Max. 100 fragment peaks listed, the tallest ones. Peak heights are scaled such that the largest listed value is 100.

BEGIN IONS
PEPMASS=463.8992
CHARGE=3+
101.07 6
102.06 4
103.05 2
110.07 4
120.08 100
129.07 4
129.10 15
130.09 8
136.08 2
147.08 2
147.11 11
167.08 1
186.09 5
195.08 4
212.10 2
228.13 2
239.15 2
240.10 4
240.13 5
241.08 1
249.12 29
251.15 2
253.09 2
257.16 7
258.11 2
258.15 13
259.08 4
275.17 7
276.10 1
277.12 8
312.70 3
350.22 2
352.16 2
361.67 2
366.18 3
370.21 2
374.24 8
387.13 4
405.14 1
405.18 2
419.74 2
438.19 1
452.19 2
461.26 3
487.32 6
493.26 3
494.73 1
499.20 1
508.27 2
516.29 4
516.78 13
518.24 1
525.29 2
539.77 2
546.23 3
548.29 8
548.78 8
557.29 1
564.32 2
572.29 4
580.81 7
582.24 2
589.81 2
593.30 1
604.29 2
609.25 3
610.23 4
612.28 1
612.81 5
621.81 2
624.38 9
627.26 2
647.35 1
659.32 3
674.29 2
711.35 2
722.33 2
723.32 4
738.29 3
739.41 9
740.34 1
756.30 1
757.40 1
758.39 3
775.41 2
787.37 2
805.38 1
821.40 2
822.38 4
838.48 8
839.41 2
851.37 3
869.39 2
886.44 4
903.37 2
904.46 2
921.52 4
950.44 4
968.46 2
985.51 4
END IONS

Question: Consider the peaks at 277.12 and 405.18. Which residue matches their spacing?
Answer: The gap is 128.06, which matches glutamine (Q), residue mass 128.06.

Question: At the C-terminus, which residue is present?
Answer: The residue is lysine (K).

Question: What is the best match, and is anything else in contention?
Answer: FEQM[Oxidation]VDHLVQK (very high, 99%)

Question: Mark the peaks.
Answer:
120.08,F immonium
249.12,a2
129.10,y1-H2O
258.15,y2-NH3
147.11,y1
739.41,y6
624.38,y5
374.24,y3
548.78,y9-NH3(2+)
277.12,b2
548.29,y9-H2O(2+)
130.09,y1-NH3
838.48,y7
257.16,y2-H2O
275.17,y2
101.07,Q immonium
487.32,y4
612.81,y10-H2O(2+)
110.07,H immonium
102.06,E immonium
240.10,int. EQ-H2O
921.52,y8-CH4SO
387.13,int. EQM[Oxidation]-H2O
985.51,y8
493.26,y8(2+)
366.18,int. DHL
461.26,y8-CH4SO(2+)
312.70,y5(2+)
621.81,y10(2+)
419.74,y7(2+)
258.11,int. EQ
370.21,y6(2+)
251.15,int. HL
253.09,int. DH
228.13,int. VQ
352.16,int. VDH
589.81,y10-CH4SO(2+)
350.22,int. HLV
452.19,b7(2+)
525.29,y9-CH4SO(2+)
405.18,b3
903.37,b7
499.20,int. M[Oxidation]VDH
276.10,int. QM[Oxidation]
405.14,int. EQM[Oxidation]
557.29,y9(2+)

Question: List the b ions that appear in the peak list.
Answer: b2, b3 and b7.